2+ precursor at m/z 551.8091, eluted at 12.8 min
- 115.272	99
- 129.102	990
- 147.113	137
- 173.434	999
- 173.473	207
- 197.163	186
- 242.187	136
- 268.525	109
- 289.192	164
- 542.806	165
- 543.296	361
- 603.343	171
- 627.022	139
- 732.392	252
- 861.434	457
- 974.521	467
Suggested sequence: KLEEGKEAAK, strong, 90% / KIEEGKEAAK, very weak, 10%
The sequence fits with Ile and with Leu.
Chemical formula: C47H83N13O17
Precursor mass error: +0.6 ppm
Measured neutral mass: 1101.604 Da
Peak identities, taking the likeliest candidate: 129.10 y1-H2O, 974.52 y9, 861.43 y8, 543.30 precursor-NH3 2+, 732.39 y7, 603.34 y6, 542.81 precursor-H2O 2+, 147.11 y1, 242.19 b2

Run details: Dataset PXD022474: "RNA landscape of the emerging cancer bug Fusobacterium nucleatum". Sample from Fusobacterium nucleatum subsp. nucleatum ATCC 23726. Conditions of this sample: strain: ATCC 23726. Proteins were digested with trypsin. Instrument: Orbitrap Fusion (fragmentation by HCD).